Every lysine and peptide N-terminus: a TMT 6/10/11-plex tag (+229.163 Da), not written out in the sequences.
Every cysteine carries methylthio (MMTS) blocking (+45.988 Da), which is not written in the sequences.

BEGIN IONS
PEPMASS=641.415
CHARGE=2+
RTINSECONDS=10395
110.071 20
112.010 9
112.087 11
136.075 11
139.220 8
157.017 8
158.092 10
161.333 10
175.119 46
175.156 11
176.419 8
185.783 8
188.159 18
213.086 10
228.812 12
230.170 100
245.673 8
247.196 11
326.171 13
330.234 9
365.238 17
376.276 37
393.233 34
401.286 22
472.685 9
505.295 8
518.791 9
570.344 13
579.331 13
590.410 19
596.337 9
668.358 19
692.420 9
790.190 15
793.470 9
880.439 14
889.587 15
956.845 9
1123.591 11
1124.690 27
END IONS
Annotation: 136.075 -> immonium Y, 230.170 -> whole tag, 365.238 -> a1, 376.276 -> y1, 393.233 -> b1, 579.331 -> b3, 590.410 -> y3, 692.420 -> b4, 793.470 -> b5, 889.587 -> y6
Candidates, best first:
- YVSLTIK: 0.95
Calculated monoisotopic mass: 1280.8110 Da
Cleavages seen: 5 of 6
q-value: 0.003
Protein: Myomesin 2 (MYOM2, G1T4T6)
Protein positions: 1350-1356
Species: Oryctolagus cuniculus
Order taken from the database: V2-S3

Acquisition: Material from Oryctolagus cuniculus was analysed. Protease used: trypsin. The mass spectrometer used was Q Exactive, with HCD as the fragmentation method.